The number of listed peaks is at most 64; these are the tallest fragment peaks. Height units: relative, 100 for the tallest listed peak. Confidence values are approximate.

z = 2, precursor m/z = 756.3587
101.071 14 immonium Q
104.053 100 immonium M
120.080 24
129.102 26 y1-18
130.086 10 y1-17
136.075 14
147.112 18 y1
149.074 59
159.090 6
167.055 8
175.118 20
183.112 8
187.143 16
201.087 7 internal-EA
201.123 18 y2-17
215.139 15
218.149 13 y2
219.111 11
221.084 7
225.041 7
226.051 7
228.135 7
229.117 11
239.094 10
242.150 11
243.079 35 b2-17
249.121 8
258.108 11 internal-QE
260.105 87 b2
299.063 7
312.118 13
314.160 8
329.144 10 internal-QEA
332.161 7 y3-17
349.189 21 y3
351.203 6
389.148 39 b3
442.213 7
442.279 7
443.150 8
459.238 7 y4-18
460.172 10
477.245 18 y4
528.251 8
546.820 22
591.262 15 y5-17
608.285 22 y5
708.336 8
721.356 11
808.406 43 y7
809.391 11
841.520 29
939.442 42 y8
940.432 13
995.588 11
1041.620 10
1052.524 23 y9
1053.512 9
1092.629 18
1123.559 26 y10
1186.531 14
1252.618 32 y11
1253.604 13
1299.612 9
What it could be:
1. MQEALMSLMQMAK	firm
Mods: none | Molecular formula: C62H110N16O19S4 | Theoretical neutral mass: 1510.7016 Da | Error: +0.8 ppm | Cleavages seen: 10 of 12 | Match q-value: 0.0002

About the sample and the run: Enzyme used for proteolysis: trypsin. Analysis was carried out on Q Exactive HF.